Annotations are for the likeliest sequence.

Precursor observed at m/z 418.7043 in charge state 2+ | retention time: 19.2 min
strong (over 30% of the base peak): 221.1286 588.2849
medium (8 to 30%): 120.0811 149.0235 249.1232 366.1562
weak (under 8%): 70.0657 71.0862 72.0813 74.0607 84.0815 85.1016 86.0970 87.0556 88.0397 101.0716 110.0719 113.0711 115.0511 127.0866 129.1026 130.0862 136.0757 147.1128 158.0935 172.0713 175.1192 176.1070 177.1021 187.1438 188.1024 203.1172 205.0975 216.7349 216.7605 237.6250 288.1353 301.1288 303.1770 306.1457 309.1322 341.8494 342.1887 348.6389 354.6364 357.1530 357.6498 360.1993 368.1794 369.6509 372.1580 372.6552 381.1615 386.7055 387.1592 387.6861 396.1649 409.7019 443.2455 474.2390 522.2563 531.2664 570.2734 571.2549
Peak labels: 74.0607 = a1; 87.0556 = GG-CO internal; 115.0511 = GG internal; 120.0811 = F immonium; 158.0935 = y1-NH3; 172.0713 = GGG internal; 175.1192 = y1; 177.1021 = FG-CO internal; 205.0975 = FG internal; 221.1286 = a2; 237.6250 = y6++; 249.1232 = b2; 288.1353 = b3-H2O; 303.1770 = y3; 306.1457 = b3; 342.1887 = y4-H2O; 360.1993 = y4; 368.1794 = y9++; 409.7019 = parent-H2O++; 474.2390 = y6; 531.2664 = y7; 571.2549 = y8-NH3; 588.2849 = y8
Top hit: TFGGGGGGAR
Confidence: near certain, 99%
PTMs: none
Molecular formula: C34H53N13O12
Monoisotopic mass: 835.3937 Da
Precursor error: +0.5 ppm
Bond coverage: 7 of 9
Source protein: Tudor domain-containing protein 3 (Tdrd3, Q91W18)
Neutral mass: 835.394 Da
Stretches of unproven order: G8-A9

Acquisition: The origin of the sample is Mus musculus. Recorded for this sample: strain: NRAS-mutated mouse melanoma cells; material: cultured melanoma cells; medium: HAM F-12 with 10% fetal bovine serum; extract: anti-ARAF immunoprecipitation, on-bead tryptic digest. The enzyme used for digestion was trypsin. The fragmentation method was HCD, and the measurements were made on Q Exactive HF-X.